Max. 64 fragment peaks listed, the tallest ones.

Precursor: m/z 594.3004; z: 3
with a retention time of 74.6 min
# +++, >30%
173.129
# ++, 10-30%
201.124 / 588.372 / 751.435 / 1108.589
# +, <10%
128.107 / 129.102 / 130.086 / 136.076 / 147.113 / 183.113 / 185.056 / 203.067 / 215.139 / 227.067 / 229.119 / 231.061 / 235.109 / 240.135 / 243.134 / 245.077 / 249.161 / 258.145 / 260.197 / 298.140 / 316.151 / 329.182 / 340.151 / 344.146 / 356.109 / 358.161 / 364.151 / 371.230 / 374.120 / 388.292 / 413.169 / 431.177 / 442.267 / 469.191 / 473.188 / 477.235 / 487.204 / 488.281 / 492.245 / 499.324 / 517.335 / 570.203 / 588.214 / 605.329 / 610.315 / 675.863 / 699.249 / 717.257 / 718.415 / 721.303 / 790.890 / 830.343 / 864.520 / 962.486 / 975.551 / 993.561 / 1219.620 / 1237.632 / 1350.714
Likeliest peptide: SIDDLEDELYAQ[Deamidated]KLK
Conf.: confident
Not ruled out: none found
PTMs: deamidation on Q12
Matched intensity: 91%
Protein: Tropomyosin alpha-1 chain (TPM1, P09493)
Taxon: Homo sapiens
Measured neutral mass: 1779.879 Da
Order not fixed by the main ion series: S1-I2
What each peak is: a2 (173.129), y6 (751.435), b2 (201.124), y5 (588.372), y9 (1108.589), y10 (1237.632), internal-DD (231.061), y7 (864.520), y3 (388.292), internal-IDD (344.146), y1-H2O (129.102), internal-DLE (358.161), Imm-Y (136.076), y13++ (790.890), y8 (993.561), y2 (260.197), y4 (517.335), internal-LE (243.134), internal-ED (245.077), internal-DDLE (473.188), y1 (147.113), internal-DD-CO (203.067), b3 (316.151), internal-ID (229.119), b4 (431.177), y10-H2O (1219.620), internal-YAQ[Deamidated]K (492.245), internal-LE-CO (215.139), internal-EDE (374.120), internal-AQ[Deamidated]KL (442.267), internal-YAQ[Deamidated] (364.151), b3-H2O (298.140), internal-Q[Deamidated]K (258.145), y1-NH3 (130.086), internal-ED-H2O (227.067), internal-AQ[Deamidated]K (329.182), y8-H2O (975.551), y4-H2O (499.324), internal-LEDE (487.204), y11++ (675.863), internal-EDE-H2O (356.109), b4-H2O (413.169), y11 (1350.714), internal-DLE-H2O (340.151), y10-H2O++ (610.315), internal-ELYA (477.235), y8-H2O++ (488.281), internal-YA (235.109), internal-Q[Deamidated]KL (371.230), b2-H2O (183.113)

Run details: Sample species: Homo sapiens. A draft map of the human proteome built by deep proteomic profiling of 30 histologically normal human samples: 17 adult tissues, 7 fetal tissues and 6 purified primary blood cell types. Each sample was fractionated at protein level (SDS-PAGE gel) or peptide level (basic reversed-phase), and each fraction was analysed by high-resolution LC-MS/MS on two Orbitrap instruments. Sample details: clinical group: histologically normal; time: fetal; material: heart; extract: basic reversed-phase peptide fractionation; method: basic reversed-phase fractionation, LTQ Orbitrap Elite; fraction: 07. Proteins were digested with trypsin. Frag. method: HCD.